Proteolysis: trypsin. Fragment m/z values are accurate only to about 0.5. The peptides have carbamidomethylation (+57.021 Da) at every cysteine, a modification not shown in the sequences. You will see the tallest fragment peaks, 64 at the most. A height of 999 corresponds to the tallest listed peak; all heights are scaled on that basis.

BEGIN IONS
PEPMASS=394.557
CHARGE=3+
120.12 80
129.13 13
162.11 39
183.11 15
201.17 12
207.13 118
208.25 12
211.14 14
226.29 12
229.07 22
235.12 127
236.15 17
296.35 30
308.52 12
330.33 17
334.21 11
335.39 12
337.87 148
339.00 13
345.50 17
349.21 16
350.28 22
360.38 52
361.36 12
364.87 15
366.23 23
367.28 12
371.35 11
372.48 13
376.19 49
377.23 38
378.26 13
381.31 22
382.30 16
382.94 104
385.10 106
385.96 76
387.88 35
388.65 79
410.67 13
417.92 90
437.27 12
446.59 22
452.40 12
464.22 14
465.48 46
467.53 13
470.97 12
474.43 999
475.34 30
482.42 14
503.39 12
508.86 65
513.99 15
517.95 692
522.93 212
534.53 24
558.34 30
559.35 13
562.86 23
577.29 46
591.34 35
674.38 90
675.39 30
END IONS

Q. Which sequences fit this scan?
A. FSIDKPSFIK
Est. probability: 0.98
Competing matches: -

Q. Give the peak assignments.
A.
y8++ 474.43
y9++ 517.95
b2+ 235.12
a2+ 207.13
y7++ 417.92
y6++ 360.38

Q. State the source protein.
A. Vacuolar protein sorting-associated protein 41 homolog (A0A8W8M446), residues 720 to 729; the same sequence is also encoded elsewhere (other genes: 2).